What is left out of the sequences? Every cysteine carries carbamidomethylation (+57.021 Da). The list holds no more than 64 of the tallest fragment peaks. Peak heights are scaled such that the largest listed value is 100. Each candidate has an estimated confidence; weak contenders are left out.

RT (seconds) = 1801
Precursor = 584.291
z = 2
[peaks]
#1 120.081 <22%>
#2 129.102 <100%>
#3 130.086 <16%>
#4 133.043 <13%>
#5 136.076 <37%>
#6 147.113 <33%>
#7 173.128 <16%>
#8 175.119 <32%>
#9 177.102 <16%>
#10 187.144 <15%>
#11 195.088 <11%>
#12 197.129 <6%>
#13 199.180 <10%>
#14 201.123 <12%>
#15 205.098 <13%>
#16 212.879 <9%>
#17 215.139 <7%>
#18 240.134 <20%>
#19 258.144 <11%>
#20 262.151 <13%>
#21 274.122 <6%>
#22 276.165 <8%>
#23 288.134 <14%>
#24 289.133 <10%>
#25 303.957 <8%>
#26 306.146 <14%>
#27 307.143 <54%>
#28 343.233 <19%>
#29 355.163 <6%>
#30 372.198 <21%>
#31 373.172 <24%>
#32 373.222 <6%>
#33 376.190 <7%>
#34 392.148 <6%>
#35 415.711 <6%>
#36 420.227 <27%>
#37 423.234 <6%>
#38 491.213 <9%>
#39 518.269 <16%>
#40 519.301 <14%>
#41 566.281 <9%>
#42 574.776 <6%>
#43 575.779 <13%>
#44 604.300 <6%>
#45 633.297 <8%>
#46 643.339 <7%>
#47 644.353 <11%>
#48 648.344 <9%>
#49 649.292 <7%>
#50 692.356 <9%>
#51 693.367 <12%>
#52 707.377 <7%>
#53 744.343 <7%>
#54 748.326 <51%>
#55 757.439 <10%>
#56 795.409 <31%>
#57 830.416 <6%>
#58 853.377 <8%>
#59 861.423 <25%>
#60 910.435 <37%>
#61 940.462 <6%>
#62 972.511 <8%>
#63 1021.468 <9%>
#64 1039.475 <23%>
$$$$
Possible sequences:
1) KEN(deam)FEVLCK 0.99
Modifications: deamidation on N3; Elemental formula: C51H82N12O17S; Matched intensity: 49%; Bonds covered: 8 of 8; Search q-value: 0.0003; Precursor neutral mass: 1166.567 Da; Order taken from the database: none
Marked peaks:
y1-H2O: 129.102
y2: 307.143
y7: 910.435
y1: 147.113
y6: 795.409
y3: 420.227
b3: 373.172
y8: 1039.475
imm(F): 120.081
b2-H2O: 240.134
y1-NH3: 130.086
y4: 519.301
precursor-NH3++: 575.779
imm(C(cam)): 133.043
b2: 258.144
y2-H2O: 289.133
internal-N(deam)FEV: 491.213
b8: 1021.468
y5: 648.344
internal-FEV: 376.190
b5: 649.292
internal-EN(deam)F: 392.148
b3-H2O: 355.163

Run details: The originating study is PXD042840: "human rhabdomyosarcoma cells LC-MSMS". Taxonomy: Homo sapiens. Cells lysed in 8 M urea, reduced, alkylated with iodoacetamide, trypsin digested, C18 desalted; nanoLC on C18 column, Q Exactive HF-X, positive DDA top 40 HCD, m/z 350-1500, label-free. Proteins were digested with trypsin. The data were collected using HCD fragmentation.